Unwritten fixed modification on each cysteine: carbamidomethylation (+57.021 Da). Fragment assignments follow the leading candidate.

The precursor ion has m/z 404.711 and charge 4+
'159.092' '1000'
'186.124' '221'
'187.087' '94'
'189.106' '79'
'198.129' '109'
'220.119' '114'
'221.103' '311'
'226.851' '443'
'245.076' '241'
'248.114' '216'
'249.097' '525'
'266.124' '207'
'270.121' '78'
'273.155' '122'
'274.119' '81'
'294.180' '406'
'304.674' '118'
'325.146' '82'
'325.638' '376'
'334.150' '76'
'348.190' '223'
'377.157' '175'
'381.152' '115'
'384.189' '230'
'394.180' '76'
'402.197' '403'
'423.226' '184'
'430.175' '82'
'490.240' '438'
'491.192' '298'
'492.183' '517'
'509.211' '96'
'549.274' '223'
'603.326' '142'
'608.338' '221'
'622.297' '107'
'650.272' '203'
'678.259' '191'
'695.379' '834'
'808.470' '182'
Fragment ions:
| m/z | ion |
|---|---|
| 159.092 | Imm-W |
| 273.155 | internal SGK |
| 294.180 | y2 |
| 304.674 | y5^2 |
| 348.190 | y6^2 |
| 381.152 | internal HQD |
| 402.197 | internal SGKE |
| 423.226 | y3 |
| 430.175 | internal QDW |
| 490.240 | b4-NH3 |
| 509.211 | internal QHQD |
| 608.338 | y5 |
| 622.297 | b5 |
| 695.379 | y6 |
| 808.470 | y7 |
Proposed peptide: IQHQDWLSGKEFK (0.99)
Mods: none | Formula: C74H110N20O21 | Explained intensity: 46% | Backbone bonds with an ion: 6 of 12 | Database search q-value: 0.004 | Measured neutral mass: 1614.815 Da | Residues the ladder does not order: I1-D5, G9-K10, F12-K13

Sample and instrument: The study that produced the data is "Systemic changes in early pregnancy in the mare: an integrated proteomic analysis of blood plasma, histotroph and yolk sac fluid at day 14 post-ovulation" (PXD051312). Organism: Equus caballus. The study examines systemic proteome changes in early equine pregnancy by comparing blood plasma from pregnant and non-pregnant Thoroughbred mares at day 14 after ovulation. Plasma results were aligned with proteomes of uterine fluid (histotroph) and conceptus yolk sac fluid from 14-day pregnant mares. Sample conditions: health: non-pregnant; time: day 14 post-ovulation. Digestion enzyme: trypsin. Precursor fragmentation: HCD.